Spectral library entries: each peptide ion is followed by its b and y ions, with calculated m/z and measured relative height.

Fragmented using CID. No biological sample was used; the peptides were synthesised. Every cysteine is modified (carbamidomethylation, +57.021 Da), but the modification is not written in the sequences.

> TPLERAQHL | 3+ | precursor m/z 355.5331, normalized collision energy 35
(132.102 : 4) [y1]
(135.084 : 1) [y2^2+]
(199.108 : 14) [b2]
(199.113 : 14) [y3^2+]
(269.161 : 2) [y2]
(299.171 : 20) [b5^2+]
(312.192 : 9) [b3]
(312.682 : 5) [y5^2+]
(334.690 : 11) [b6^2+]
(377.204 : 12) [y6^2+]
(397.219 : 1) [y3]
(433.746 : 75) [y7^2+]
(441.234 : 2) [b4]
(467.249 : 28) [b8^2+]
(468.257 : 11) [y4]
(482.272 : 100) [y8^2+]
(597.336 : 2) [b5]
(624.358 : 1) [y5]
(753.400 : 1) [y6]
(796.431 : 1) [b7]

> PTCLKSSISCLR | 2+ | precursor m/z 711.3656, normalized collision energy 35
(199.108 : 1) [b2]
(288.203 : 5) [y2]
(344.178 : 1) [b6^2+]
(359.138 : 20) [b3]
(368.195 : 1) [y6^2+]
(444.236 : 8) [b8^2+]
(448.234 : 8) [y3]
(472.222 : 21) [b4]
(475.758 : 4) [y8^2+]
(487.752 : 1) [b9^2+]
(532.300 : 1) [y9^2+]
(535.266 : 25) [y4]
(567.768 : 1) [b10^2+]
(600.317 : 18) [b5]
(612.315 : 46) [y10^2+]
(624.310 : 5) [b11^2+]
(648.350 : 18) [y5]
(662.839 : 28) [y11^2+]
(687.349 : 9) [b6]
(735.382 : 28) [y6]
(774.381 : 4) [b7]
(822.414 : 100) [y7]
(887.466 : 10) [b8]
(950.509 : 48) [y8]
(974.498 : 4) [b9]
(1063.593 : 19) [y9]
(1134.528 : 4) [b10]
(1223.624 : 7) [y10]
(1247.612 : 9) [b11]
(1324.671 : 1) [y11]

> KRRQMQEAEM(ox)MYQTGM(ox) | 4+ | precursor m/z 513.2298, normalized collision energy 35
(147.773 : 1) [b3^3+]
(166.053 : 12) [y1]
(221.156 : 1) [b3^2+]
(223.075 : 4) [y2]
(234.139 : 1) [b5^3+]
(276.826 : 3) [b6^3+]
(285.185 : 1) [b4^2+]
(285.203 : 1) [b2]
(319.840 : 1) [b7^3+]
(324.122 : 5) [y3]
(350.705 : 1) [b5^2+]
(386.533 : 4) [b9^3+]
(435.545 : 88) [b10^3+]
(441.304 : 2) [b3]
(452.181 : 16) [y4]
(479.225 : 28) [b11^3+]
(479.256 : 28) [b7^2+]
(533.579 : 30) [b12^3+]
(569.363 : 1) [b4]
(576.266 : 16) [b13^3+]
(579.296 : 25) [b9^2+]
(609.948 : 8) [b14^3+]
(615.244 : 21) [y5]
(628.955 : 100) [b15^3+]
(641.272 : 6) [y15^3+]
(652.814 : 30) [b10^2+]
(700.404 : 1) [b5]
(718.334 : 34) [b11^2+]
(746.285 : 12) [y6]
(799.865 : 3) [b12^2+]
(828.462 : 1) [b6]
(863.895 : 1) [b13^2+]
(893.320 : 1) [y7]
(914.419 : 1) [b14^2+]

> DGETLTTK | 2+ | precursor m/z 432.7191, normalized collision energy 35
(147.113 : 6) [y1]
(173.056 : 15) [b2]
(248.160 : 19) [y2]
(282.174 : 1) [y5^2+]
(302.098 : 20) [b3]
(346.695 : 6) [y6^2+]
(349.208 : 63) [y3]
(375.206 : 8) [y7^2+]
(403.146 : 13) [b4]
(462.292 : 44) [y4]
(516.230 : 9) [b5]
(563.340 : 100) [y5]
(617.278 : 4) [b6]
(692.383 : 31) [y6]
(718.325 : 3) [b7]
(749.404 : 10) [y7]

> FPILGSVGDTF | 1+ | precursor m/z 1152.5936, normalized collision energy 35
(358.213 : 3) [b3]
(382.161 : 1) [y3]
(439.182 : 1) [y4]
(471.297 : 11) [b4]
(528.318 : 12) [b5]
(538.251 : 7) [y5]
(615.350 : 11) [b6]
(625.283 : 6) [y6]
(682.304 : 15) [y7]
(714.419 : 35) [b7]
(771.440 : 7) [b8]
(795.388 : 42) [y8]
(886.467 : 100) [b9]
(908.472 : 5) [y9]
(987.515 : 45) [b10]
(1005.525 : 13) [y10]

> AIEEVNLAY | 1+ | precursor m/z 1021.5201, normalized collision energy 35
(314.171 : 1) [b3]
(366.202 : 1) [y3]
(443.214 : 3) [b4]
(480.245 : 1) [y4]
(542.282 : 6) [b5]
(579.314 : 1) [y5]
(656.325 : 10) [b6]
(708.356 : 1) [y6]
(769.409 : 64) [b7]
(837.399 : 2) [y7]
(840.446 : 100) [b8]
(950.483 : 1) [y8]

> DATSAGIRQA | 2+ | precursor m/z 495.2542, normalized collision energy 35
(187.071 : 4) [b2]
(218.114 : 5) [y2]
(288.119 : 7) [b3]
(308.182 : 1) [y6^2+]
(351.698 : 2) [y7^2+]
(374.215 : 42) [y3]
(375.151 : 11) [b4]
(386.701 : 3) [b8^2+]
(402.222 : 23) [y8^2+]
(437.741 : 7) [y9^2+]
(446.188 : 22) [b5]
(450.730 : 100) [b9^2+]
(487.299 : 40) [y4]
(503.210 : 2) [b6]
(544.320 : 72) [y5]
(615.357 : 43) [y6]
(616.294 : 32) [b7]
(702.389 : 22) [y7]
(772.395 : 18) [b8]
(803.437 : 6) [y8]
(874.474 : 1) [y9]
(900.453 : 5) [b9]